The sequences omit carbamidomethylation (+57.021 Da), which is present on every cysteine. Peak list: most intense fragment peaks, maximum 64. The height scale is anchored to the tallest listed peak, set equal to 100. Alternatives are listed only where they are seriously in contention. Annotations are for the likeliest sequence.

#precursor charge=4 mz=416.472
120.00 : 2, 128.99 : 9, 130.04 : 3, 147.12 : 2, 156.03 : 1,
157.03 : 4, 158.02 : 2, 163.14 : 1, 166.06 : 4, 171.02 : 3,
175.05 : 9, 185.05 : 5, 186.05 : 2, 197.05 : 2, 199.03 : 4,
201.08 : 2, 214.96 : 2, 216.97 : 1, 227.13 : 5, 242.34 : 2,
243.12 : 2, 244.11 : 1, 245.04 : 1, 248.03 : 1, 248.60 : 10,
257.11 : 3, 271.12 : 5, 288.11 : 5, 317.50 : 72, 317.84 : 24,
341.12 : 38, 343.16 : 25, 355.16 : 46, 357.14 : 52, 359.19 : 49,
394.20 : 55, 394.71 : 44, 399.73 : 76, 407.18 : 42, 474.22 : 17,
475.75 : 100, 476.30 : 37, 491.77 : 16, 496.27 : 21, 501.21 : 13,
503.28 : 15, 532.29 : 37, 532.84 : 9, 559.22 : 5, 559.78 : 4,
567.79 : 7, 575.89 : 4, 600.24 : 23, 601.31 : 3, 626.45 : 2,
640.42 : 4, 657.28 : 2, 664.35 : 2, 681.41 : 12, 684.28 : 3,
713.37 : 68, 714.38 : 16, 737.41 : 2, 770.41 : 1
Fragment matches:
mz,ion
175.05,y1+
359.19,y3+
496.27,y4+
248.60,y4++
681.41,y6+
475.75,y9++
317.50,y9+++
532.29,y10++
355.16,y10+++
271.12,b3+
600.24,b6+
713.37,b7+
357.14,b7++
491.77,b10++
157.03,y1-H2O+
601.31,b6+ M+1
714.38,b7+ M+1
Candidate: GGREAEIIGVGQHPSR [very strong]
PTMs: none
Elemental formula: C69H115N25O23
Intensity explained: 52%
Bond coverage: 7 of 15
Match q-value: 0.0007
Neutral mass: 1661.859 Da
Residues whose order the peaks leave open: G1-R3, E4-E6, I8-V10, G11-Q12, P14-S15

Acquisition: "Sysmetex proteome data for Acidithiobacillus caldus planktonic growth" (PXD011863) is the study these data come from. Sample from Acidithiobacillus caldus. Experimental condition: material: planktonic cells. The proteins had been digested by trypsin. Tandem mass spectra were obtained on LTQ Orbitrap Elite. Fragment m/z values are accurate only to about 0.5.